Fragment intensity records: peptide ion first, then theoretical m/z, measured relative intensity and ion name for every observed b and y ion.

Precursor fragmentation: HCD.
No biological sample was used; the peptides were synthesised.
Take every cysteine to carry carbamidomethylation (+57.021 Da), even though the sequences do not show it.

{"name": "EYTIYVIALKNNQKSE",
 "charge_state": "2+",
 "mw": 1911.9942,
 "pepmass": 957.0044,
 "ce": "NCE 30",
 "peaks": [[235.092, 5, "y2+"], [293.113, 43, "b2+"], [363.187, 31, "y3+"], [394.161, 100, "b3+"], [507.245, 31, "b4+"], [572.820, 6, "y10++"], [670.308, 25, "b5+"], [703.886, 15, "y12++"], [719.332, 25, "y6+"], [760.428, 10, "y13++"], [769.377, 25, "b6+"], [810.951, 12, "y14++"], [847.427, 49, "y7+"], [882.461, 10, "b7+"], [883.478, 14, "b15++"], [953.498, 8, "b8+"], [960.511, 44, "y8+"], [1031.548, 78, "y9+"], [1144.632, 72, "y10+"], [1243.700, 55, "y11+"], [1406.764, 42, "y12+"]]}

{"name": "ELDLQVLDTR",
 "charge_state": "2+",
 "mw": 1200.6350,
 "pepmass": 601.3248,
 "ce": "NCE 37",
 "peaks": [[175.119, 9, "y1+"], [243.134, 4, "b2+"], [276.167, 100, "y2+"], [358.161, 9, "b3+"], [391.194, 11, "y3+"], [504.278, 18, "y4+"], [603.346, 28, "y5+"], [731.405, 20, "y6+"], [844.489, 11, "y7+"], [959.516, 17, "y8+"]]}

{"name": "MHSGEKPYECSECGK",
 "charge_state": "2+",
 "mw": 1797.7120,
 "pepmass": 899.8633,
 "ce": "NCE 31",
 "peaks": [[147.113, 3, "y1+"], [204.134, 14, "y2+"], [269.107, 100, "b2+"], [356.139, 24, "b3+"], [364.165, 36, "y3+"], [413.160, 5, "b4+"], [493.208, 7, "y4+"], [542.203, 35, "b5+"], [580.240, 12, "y5+"], [610.247, 2, "b10++"], [629.266, 2, "y10++"], [653.763, 1, "b11++"], [670.298, 31, "b6+"], [718.284, 4, "b12++"], [740.270, 18, "y6+"], [765.814, 35, "y13++"], [798.300, 5, "b13++"], [826.811, 5, "b14++"], [834.343, 40, "y14++"], [869.313, 12, "y7+"], [930.414, 6, "b8+"], [1032.376, 6, "y8+"], [1059.456, 9, "b9+"], [1129.429, 97, "y9+"], [1219.487, 5, "b10+"], [1257.524, 20, "y10+"], [1306.519, 4, "b11+"], [1386.566, 4, "y11+"], [1435.562, 12, "b12+"], [1443.588, 21, "y12+"], [1530.620, 43, "y13+"], [1595.592, 3, "b13+"], [1652.614, 2, "b14+"]]}